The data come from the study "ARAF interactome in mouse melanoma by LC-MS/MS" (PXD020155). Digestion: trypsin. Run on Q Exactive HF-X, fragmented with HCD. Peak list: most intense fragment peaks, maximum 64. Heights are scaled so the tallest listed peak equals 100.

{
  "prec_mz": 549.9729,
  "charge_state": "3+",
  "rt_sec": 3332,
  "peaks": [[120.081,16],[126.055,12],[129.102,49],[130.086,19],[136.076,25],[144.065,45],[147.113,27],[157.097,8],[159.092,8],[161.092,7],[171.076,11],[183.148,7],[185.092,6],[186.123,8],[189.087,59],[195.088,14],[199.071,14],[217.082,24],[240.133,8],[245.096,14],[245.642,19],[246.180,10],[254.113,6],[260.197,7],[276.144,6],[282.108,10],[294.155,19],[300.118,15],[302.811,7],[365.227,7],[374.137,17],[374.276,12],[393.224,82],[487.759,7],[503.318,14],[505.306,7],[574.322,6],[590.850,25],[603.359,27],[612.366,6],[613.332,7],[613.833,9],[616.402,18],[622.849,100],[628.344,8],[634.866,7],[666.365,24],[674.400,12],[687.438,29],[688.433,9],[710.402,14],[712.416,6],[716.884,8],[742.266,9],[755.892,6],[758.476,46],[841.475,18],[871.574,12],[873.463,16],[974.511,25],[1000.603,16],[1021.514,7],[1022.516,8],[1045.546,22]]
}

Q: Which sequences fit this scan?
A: HGVVPLATYMRIYK
Posterior probability: 99%
Could also be: none found

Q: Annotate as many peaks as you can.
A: 129.102 y1-H2O; 130.086 y1-NH3; 136.076 immonium Y; 147.113 y1; 195.088 b2; 245.642 b5 2+; 276.144 b3-H2O; 294.155 b3; 365.227 a4; 393.224 b4; 487.759 y7 2+; 603.359 b6; 613.332 b11 2+; 613.833 b11 2+ isotope; 628.344 y10 2+; 674.400 b7; 710.402 y5; 873.463 y6; 974.511 y7; 1045.546 y8
Likely interfering peptide: DTTSPM(ox)ELAALEKVK, 3+, precursor 550.29. Ions: 217.082 b2; 246.180 y2; 374.276 y3; 503.318 y4; 616.402 y5; 687.438 y6; 758.476 y7; 1000.603 y9